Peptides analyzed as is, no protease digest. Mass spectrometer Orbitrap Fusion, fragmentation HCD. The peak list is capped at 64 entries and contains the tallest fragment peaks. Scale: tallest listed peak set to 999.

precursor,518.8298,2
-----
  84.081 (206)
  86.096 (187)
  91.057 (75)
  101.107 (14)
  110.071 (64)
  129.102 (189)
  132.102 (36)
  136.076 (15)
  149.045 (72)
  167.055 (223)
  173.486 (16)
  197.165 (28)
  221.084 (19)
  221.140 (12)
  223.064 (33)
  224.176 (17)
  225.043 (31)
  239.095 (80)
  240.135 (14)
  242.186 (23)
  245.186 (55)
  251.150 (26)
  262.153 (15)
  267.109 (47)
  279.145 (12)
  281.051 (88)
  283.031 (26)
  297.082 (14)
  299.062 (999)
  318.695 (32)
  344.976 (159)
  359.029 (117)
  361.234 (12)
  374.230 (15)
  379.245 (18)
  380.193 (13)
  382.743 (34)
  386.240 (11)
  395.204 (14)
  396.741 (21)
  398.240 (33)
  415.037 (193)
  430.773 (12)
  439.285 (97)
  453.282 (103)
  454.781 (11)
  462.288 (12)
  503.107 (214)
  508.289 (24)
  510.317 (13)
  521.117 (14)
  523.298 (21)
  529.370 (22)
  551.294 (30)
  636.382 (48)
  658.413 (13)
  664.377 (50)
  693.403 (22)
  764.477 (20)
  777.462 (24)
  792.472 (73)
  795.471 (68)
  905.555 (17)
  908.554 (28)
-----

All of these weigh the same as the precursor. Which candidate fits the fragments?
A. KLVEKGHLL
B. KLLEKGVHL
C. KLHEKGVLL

KLHEKGVLL, option C.

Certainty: 99%
Peak labels: Imm-K-NH3 = 84.081; Imm-L/I = 86.096; a1 = 101.107; Imm-H = 110.071; y1 = 132.102; b2-H2O = 224.176; b2 = 242.186; y2 = 245.186; b5++ = 318.695; b3-H2O = 361.234; b3 = 379.245; LHE internal = 380.193; HEK internal = 395.204; b7++ = 396.741; y7++ = 398.240; b8++ = 453.282; y8++ = 454.781; b4 = 508.289; precursor-NH3++ = 510.317; y5 = 529.370; b5 = 636.382; y6 = 658.413; b6 = 693.403; a7 = 764.477; y7-H2O = 777.462; b7 = 792.472; y7 = 795.471; b8 = 905.555; y8 = 908.554